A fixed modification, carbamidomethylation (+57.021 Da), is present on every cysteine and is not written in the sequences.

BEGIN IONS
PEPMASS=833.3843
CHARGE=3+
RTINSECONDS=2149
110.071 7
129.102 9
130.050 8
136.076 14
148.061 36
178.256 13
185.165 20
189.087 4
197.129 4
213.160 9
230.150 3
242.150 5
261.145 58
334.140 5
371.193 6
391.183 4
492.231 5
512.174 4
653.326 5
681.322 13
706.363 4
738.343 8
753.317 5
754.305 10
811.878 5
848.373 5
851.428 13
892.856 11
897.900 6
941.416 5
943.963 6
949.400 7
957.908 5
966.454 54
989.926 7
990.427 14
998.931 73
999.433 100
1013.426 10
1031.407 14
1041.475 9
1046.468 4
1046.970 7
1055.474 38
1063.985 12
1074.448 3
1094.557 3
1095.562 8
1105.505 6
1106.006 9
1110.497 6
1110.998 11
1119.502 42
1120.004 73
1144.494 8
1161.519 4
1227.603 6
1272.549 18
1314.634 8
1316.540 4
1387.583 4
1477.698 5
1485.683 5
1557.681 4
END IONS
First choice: VISDEHGIDPTGTYHGDSDLQLE, 99%
Chemical formula: C106H160N28O42
Error: +2.6 ppm
Explained intensity: 73%
Backbone bonds with an ion: 13 of 22
Neutral mass: 2497.131 Da
Identified fragments: 110.071 imm. H; 130.050 y1-H2O+; 136.076 imm. Y; 148.061 y1+; 185.165 a2+; 213.160 b2+; 242.150 internal LQ; 261.145 y2+; 371.193 y3-H2O+; 653.326 a6+; 681.322 b6+; 738.343 b7+; 811.878 b15++; 851.428 b8+; 897.900 b17++; 941.416 b18++; 966.454 b9+; 989.926 b19-H2O++; 990.427 b19-H2O++ 13C; 998.931 b19++; 999.433 b19++ 13C; 1046.468 b20-H2O++; 1046.970 b20-H2O++ 13C; 1055.474 b20++; 1110.497 b21-H2O++; 1110.998 b21-NH3++; 1119.502 b21++; 1120.004 b21++ 13C; 1485.683 b14+

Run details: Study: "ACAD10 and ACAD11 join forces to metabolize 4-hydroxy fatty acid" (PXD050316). Origin (species): Homo sapiens. The sample: material: cell lysate affinity pull-down; extract: anti-HA pull-down. Proteins were proteolysed with Glu-C. The measurements used Orbitrap Fusion Lumos as the mass spectrometer and HCD for fragmentation.